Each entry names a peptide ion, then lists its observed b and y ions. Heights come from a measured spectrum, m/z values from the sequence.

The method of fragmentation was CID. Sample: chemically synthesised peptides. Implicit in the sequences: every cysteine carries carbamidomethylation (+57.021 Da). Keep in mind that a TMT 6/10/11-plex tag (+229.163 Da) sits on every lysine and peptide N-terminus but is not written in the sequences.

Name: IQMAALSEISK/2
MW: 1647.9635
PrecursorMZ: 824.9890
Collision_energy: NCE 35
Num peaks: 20
343.254 380 b1
376.276 240 y1
463.308 519 y2
471.313 639 b2
576.392 539 y3
602.353 519 b3
673.390 729 b4
705.434 300 y4
744.428 899 b5
792.466 999 y5
857.512 629 b6
905.551 599 y6
944.544 250 b7
976.588 669 y7
1047.625 609 y8
1073.586 380 b8
1178.665 440 y9
1186.670 290 b9
1273.702 140 b10
1306.724 559 y10

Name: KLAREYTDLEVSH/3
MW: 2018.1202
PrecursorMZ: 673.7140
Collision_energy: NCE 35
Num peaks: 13
243.109 70 y2
342.177 40 y3
464.329 20 b4++
528.850 20 b5++
584.304 100 y5
610.382 30 b6++
660.315 30 y11++
700.512 10 b2
718.419 669 b8++
774.961 120 b9++
839.482 999 b10++
889.017 799 b11++
932.533 849 b12++

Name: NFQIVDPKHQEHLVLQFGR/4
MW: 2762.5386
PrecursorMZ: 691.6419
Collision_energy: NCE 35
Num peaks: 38
379.209 10 y3
455.246 10 y11+++
485.285 40 y8++
491.282 10 b2
507.267 30 y4
513.301 10 b9+++
555.987 30 b10+++
599.002 60 b11+++
606.683 999 y13+++
613.836 10 y10++
619.340 40 b3
620.352 70 y5
644.688 170 b12+++
678.048 50 y15+++
682.365 30 y11++
700.919 20 b8++
715.405 50 b14+++
715.743 40 y16+++
719.420 100 y6
732.424 20 b4
753.100 20 b15+++
758.429 20 y17+++
769.448 20 b9++
795.786 30 b16+++
807.452 20 y18+++
831.493 30 b5
832.504 70 y7
833.477 60 b10++
860.994 10 y12++
863.816 20 b18+++
897.999 40 b11++
909.520 40 y13++
946.520 260 b6
967.034 30 y14++
969.563 30 y8
1016.568 10 y15++
1098.605 20 y9
1226.664 10 y10

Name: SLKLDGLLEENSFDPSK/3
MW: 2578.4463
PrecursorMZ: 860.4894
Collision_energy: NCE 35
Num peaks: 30
376.276 60 y1
394.276 10 b3++
450.818 10 b4++
463.308 20 y2
508.331 430 b5++
536.842 30 b6++
560.361 649 y3
593.384 100 b7++
649.926 120 b8++
675.387 80 y4
714.447 110 b9++
778.969 100 b10++
787.544 20 b3
822.456 80 y5
835.990 180 b11++
879.506 120 b12++
900.628 10 b4
909.488 50 y6
953.040 90 b13++
1010.554 999 b14++
1015.655 80 b5
1023.531 50 y7
1102.596 20 b16++
1152.573 40 y8
1185.761 20 b7
1281.616 30 y9
1298.845 20 b8
1394.700 10 y10
1427.887 10 b9
1564.806 70 y12

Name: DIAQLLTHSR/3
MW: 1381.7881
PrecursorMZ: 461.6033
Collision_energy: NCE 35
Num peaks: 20
175.119 30 y1
200.109 70 y3++
250.632 110 y4++
262.151 110 y2
307.174 150 y5++
345.197 110 b1
363.716 120 y6++
399.210 300 y3
427.746 30 y7++
500.258 999 y4
519.806 30 y9++
529.318 360 b3
561.329 20 b8++
604.845 20 b9++
613.342 559 y5
657.377 739 b4
726.426 190 y6
770.461 400 b5
883.545 40 b6
984.593 20 b7

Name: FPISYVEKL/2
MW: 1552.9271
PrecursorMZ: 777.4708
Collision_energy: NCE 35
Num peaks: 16
377.239 410 b1
474.291 30 b2
489.360 160 y2
587.375 70 b3
589.355 30 y8++
618.402 110 y3
674.407 60 b4
711.924 320 b8++
717.471 100 y4
837.471 60 b5
880.534 90 y5
936.539 60 b6
967.566 170 y6
1065.582 120 b7
1080.650 30 y7
1177.703 999 y8

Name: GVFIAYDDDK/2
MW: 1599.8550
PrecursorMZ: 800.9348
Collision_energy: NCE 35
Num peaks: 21
287.192 120 b1
376.276 999 y1
386.260 290 b2
491.303 579 y2
533.328 509 b3
534.774 20 y7++
606.330 569 y3
608.308 20 y8++
646.413 589 b4
657.843 10 y9++
717.450 410 b5
721.357 250 y4
880.513 160 b6
884.420 360 y5
955.457 609 y6
995.540 579 b7
1068.541 280 y7
1110.567 579 b8
1215.609 350 y8
1225.594 789 b9
1314.678 30 y9

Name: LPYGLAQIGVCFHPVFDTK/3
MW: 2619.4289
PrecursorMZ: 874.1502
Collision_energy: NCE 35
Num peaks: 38
343.254 140 b1
376.276 40 y1
468.274 30 y6++
477.323 300 y2
536.803 30 y7++
592.350 60 y3
603.370 30 b3
610.337 10 y8++
660.392 70 b4
690.353 90 y9++
739.419 180 y4
768.398 80 y11++
773.476 120 b5
824.940 80 y12++
838.487 90 y5
843.455 500 b13++
844.513 180 b6
888.969 10 y13++
891.982 30 b14++
924.487 50 y14++
935.540 999 y6
941.516 80 b15++
972.572 160 b7
1009.540 60 y16++
1015.050 50 b16++
1072.599 400 y7
1085.656 110 b8
1139.598 749 y18++
1142.677 80 b9
1219.667 70 y8
1241.745 110 b10
1379.698 60 y9
1401.776 60 b11
1478.766 10 y10
1535.788 50 y11
1548.845 100 b12
1648.872 10 y12
1685.903 20 b13

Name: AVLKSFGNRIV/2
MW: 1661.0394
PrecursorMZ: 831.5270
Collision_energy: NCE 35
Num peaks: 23
301.207 198 b1
387.271 42 y3
400.276 135 b2
501.314 83 y4
513.360 125 b3
558.336 125 y5
575.351 31 y8++
581.373 21 b7++
631.893 31 y9++
638.395 94 b8++
681.427 73 y10++
705.404 135 y6
716.445 999 b9++
772.987 853 b10++
792.436 229 y7
870.618 146 b4
957.650 42 b5
1104.718 52 b6
1149.694 104 y8
1161.740 31 b7
1262.778 104 y9
1275.782 52 b8
1361.847 73 y10

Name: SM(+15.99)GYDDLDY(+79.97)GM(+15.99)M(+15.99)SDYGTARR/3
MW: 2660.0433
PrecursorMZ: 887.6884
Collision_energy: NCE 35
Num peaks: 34
280.667 40 y5++
317.202 20 b1
331.220 20 y2
362.198 999 y6++
402.257 30 y3
419.712 30 y7++
463.228 30 y8++
464.238 20 b2
521.259 10 b3
536.746 40 y9++
560.326 30 y5
610.263 20 y10++
638.774 60 y11++
684.322 30 b4
723.390 130 y6
760.289 579 y12++
799.349 200 b5
817.802 60 y13++
838.417 20 y7
874.344 260 y14++
914.376 290 b6
925.449 40 y8
931.858 230 y15++
989.371 10 y16++
1027.460 60 b7
1070.903 20 y17++
1099.414 20 y18++
1142.487 350 b8
1172.931 40 y19++
1243.973 100 b19++
1385.517 60 b9
1442.538 10 b10
1589.574 20 b11
1938.668 80 b14